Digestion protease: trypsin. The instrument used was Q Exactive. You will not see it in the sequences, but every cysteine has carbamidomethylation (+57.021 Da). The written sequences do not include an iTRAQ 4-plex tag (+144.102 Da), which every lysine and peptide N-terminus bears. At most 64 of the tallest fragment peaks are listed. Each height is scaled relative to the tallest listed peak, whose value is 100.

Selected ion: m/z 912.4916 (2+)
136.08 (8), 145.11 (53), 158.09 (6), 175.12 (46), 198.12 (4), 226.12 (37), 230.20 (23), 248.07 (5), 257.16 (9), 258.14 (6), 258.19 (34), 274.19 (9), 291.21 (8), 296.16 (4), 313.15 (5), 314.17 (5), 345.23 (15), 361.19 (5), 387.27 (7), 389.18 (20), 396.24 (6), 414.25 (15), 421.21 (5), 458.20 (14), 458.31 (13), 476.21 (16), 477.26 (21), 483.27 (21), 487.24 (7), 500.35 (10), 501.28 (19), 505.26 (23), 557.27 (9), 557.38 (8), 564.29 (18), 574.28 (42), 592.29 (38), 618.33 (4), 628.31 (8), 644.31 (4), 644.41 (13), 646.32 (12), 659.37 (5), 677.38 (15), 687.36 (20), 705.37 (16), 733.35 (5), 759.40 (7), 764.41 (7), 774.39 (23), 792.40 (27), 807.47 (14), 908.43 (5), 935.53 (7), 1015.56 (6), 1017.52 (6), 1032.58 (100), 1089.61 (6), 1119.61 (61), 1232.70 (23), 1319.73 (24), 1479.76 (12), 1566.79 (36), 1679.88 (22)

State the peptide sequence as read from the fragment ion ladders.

Precursor neutral mass is 1822.969 Da (m/z 912.4916, charge state 2+).

y ions: C-terminus first, starting mass water plus a proton (19.018):
y1 175.12: +156.10 = R
y2 274.19: +99.07 = V
y3 387.27: +113.08 = L/I
y4 458.31: +71.04 = A
y5 557.38: +99.07 = V
y6 644.41: +87.03 = S
y7 807.47: +163.06 = Y
y8 935.53: +128.06 = Q
y9 1032.58: +97.05 = P
y10 1119.61: +87.03 = S
y11 1232.70: +113.09 = L/I
y12 1319.73: +87.03 = S
y13 1479.76: +160.03 = C(+57.02)
y14 1566.79: +87.03 = S
Last y ion to MH+: 257.19 = L/I with the terminal +144.10

We read the b series from the N-terminus, starting from a proton (1.007):
b1 258.19: +257.18 = L/I with the terminal +144.10
b2 345.23: +87.04 = S
b3 505.26: +160.03 = C(+57.02)
b4 592.29: +87.03 = S
b5 705.37: +113.08 = L/I
b6 792.40: +87.03 = S
b8 1017.52: +225.12 = a gap that may be P + Q (this step gives no order)

The matching sequence is LSCSLSPQYSVAIVR, which has a calculated mass of 1822.973 Da. The mass differences alone cannot distinguish L from I.

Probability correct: 0.99
Peak labels: imm(Y) 136.08 | intact tag 145.11 | y1-NH3 158.09 | y1 175.12 | internal PQ-CO 198.12 | internal PQ 226.12 | a1 230.20 | internal SC 248.07 | y2-NH3 257.16 | internal SVA 258.14 | b1 258.19 | y2 274.19 | internal SPQ 313.15 | b2 345.23 | y3 387.27 | internal PQY 389.18 | internal YSVA 421.21 | y4 458.31 | internal SPQY 476.21 | a3 477.26 | b3-H2O 487.24 | b3 505.26 | y5 557.38 | a4 564.29 | b4-H2O 574.28 | b4 592.29 | y6 644.41 | internal PQYSVA 646.32 | a5 677.38 | b5-H2O 687.36 | b5 705.37 | a6 764.41 | b6-H2O 774.39 | b6 792.40 | y7 807.47 | y8 935.53 | y9-NH3 1015.56 | b8 1017.52 | y9 1032.58 | y10 1119.61 | y11 1232.70 | y12 1319.73 | y13 1479.76 | y14 1566.79